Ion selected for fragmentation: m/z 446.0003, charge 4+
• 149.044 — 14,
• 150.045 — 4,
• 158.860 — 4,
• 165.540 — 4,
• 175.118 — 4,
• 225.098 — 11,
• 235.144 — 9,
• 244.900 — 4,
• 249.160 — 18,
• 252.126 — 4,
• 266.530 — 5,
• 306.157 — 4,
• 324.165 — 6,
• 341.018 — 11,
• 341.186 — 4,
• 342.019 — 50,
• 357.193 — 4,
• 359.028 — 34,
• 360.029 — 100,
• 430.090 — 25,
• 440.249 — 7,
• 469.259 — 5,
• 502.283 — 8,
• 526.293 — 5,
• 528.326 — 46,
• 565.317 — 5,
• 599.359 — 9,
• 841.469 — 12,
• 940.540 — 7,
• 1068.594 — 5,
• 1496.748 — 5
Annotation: 528.33 y4 | 249.16 a2 | 841.47 b7 | 599.36 y5 | 502.28 y13+++ | 940.54 b8 | 440.25 y11+++ | 324.17 VSH internal | 469.26 y12+++ | 526.29 y9-NH3++ | 1068.59 y9 | 306.16 VSH-H2O internal | 175.12 y1
Sequence: LYVSHIQVNQAPKQR
Posterior probability: 0.99
Modified residues: none
Share of listed intensity explained: 31%
Neutral mass: 1779.972 Da
Order taken from the database: L1-Y2, H5-I6, N9-Q10, P12-Q14

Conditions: This one is from Saccharomyces cerevisiae. RNase I-digested lysates; anti-FLAG immunopurification of ribosomes; sucrose cushion pelleting; short SDS-PAGE, in-gel trypsin digestion; nanoLC C18 reversed-phase, 60 min gradient; data-dependent HCD MS/MS on Orbitrap Fusion Lumos or Q Exactive. Conditions of this sample: method: Orbitrap Fusion Lumos, C-terminal FLAG tag dataset. The proteins had been digested by trypsin.